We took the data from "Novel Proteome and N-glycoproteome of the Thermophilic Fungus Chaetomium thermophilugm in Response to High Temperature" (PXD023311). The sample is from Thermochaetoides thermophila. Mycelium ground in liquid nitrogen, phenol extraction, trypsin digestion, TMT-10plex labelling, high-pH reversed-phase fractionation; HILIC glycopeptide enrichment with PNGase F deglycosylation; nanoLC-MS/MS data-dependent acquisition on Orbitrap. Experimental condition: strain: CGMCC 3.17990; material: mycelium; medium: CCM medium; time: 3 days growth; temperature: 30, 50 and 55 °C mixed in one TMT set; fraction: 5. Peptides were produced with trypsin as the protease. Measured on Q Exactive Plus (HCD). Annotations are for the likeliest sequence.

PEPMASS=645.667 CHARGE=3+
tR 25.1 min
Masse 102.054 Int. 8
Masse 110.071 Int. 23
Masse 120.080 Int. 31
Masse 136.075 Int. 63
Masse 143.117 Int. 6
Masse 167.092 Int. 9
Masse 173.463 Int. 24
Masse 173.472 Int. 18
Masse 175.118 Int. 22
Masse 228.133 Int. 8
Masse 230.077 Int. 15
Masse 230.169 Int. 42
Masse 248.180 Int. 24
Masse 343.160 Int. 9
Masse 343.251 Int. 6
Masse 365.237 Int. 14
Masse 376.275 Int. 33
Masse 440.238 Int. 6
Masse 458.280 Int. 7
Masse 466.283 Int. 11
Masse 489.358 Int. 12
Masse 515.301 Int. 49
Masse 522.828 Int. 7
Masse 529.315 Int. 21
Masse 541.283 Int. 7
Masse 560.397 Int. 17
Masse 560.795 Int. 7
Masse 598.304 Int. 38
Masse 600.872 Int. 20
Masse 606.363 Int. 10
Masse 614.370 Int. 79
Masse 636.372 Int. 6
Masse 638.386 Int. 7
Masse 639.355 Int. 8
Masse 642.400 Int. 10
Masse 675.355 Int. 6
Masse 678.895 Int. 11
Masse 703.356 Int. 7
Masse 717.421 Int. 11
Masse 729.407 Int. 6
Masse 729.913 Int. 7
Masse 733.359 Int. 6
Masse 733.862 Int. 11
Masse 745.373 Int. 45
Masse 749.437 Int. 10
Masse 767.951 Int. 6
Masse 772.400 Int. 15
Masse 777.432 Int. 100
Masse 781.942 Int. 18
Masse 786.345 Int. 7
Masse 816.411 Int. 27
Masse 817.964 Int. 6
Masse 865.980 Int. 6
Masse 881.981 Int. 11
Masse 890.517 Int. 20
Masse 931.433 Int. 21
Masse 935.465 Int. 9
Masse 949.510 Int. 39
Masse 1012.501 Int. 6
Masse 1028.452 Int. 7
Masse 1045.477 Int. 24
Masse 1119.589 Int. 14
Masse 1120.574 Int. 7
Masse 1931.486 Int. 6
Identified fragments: [(175.118, "y1"), (440.238, "y3"), (541.283, "y4"), (598.304, "y5"), (745.373, "y6"), (816.411, "y7"), (931.433, "y8"), (1045.477, "y9"), (343.251, "b1"), (515.301, "b3"), (614.370, "b4"), (777.432, "b5"), (890.517, "b6"), (1119.589, "b8"), (1028.452, "y9-17"), (749.437, "a5"), (228.133, "internal IN"), (230.077, "internal ND"), (343.160, "internal IND"), (110.071, "immonium H"), (120.080, "immonium F"), (136.075, "immonium Y"), (230.169, "whole tag")]
Best match: (tmt)-LGDVYINDAFGTAH(cam)R - 0.75
Neutral mass: 1933.979 Da